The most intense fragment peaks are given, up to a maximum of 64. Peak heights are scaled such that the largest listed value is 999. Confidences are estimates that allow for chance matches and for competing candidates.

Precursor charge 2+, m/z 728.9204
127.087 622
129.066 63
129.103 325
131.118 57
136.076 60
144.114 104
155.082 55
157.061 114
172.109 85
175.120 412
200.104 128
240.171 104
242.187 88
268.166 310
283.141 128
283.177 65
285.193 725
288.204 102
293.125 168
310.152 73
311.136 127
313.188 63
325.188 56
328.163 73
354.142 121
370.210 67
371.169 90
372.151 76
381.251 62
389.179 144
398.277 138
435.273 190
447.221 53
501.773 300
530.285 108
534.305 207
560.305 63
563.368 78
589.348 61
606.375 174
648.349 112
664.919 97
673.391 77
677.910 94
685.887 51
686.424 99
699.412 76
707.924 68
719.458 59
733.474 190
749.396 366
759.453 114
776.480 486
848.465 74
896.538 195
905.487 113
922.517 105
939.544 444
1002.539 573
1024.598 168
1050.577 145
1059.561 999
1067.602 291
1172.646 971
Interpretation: IK(carb)LGPGVTNPYVR
Assignment confidence: probable
Calculated monoisotopic mass: 1455.8198 Da | Precursor error: +4.4 ppm | Matched intensity: 52% | Protein: 5,10-methylenetetrahydromethanopterin reductase (mer, A0A7J9P8K4) | Species: Methanococcus maripaludis | Observed mass: 1455.826 Da | Order not fixed by the main ion series: I1-K2, P10-V12
Marked peaks:
127.087 622 int(GP-CO)
129.066 63 n/a
129.103 325 n/a
131.118 57 n/a
136.076 60 immonium Y
144.114 104 n/a
155.082 55 int(GP)
157.061 114 n/a
172.109 85 n/a
175.120 412 y1
200.104 128 n/a
240.171 104 n/a
242.187 88 n/a
268.166 310 b2-NH3
283.141 128 n/a
283.177 65 n/a
285.193 725 b2
288.204 102 n/a
293.125 168 n/a
310.152 73 n/a
311.136 127 n/a
313.188 63 n/a
325.188 56 int(LGPG)
328.163 73 n/a
354.142 121 n/a
370.210 67 n/a
371.169 90 n/a
372.151 76 n/a
381.251 62 b3-NH3
389.179 144 n/a
398.277 138 b3
435.273 190 n/a
447.221 53 n/a
501.773 300 y9^2
530.285 108 y10^2
534.305 207 y4
560.305 63 n/a
563.368 78 n/a
589.348 61 n/a
606.375 174 n/a
648.349 112 y5
664.919 97 n/a
673.391 77 n/a
677.910 94 n/a
685.887 51 n/a
686.424 99 n/a
699.412 76 n/a
707.924 68 n/a
719.458 59 n/a
733.474 190 n/a
749.396 366 y6
759.453 114 n/a
776.480 486 n/a
848.465 74 y7
896.538 195 n/a
905.487 113 y8
922.517 105 n/a
939.544 444 n/a
1002.539 573 y9
1024.598 168 n/a
1050.577 145 n/a
1059.561 999 y10
1067.602 291 n/a
1172.646 971 y11

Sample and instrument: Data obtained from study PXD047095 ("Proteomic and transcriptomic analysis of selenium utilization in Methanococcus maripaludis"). The sample originates from Methanococcus maripaludis. The enzyme used for digestion was trypsin. Fragmentation by HCD; spectra measured on Q Exactive.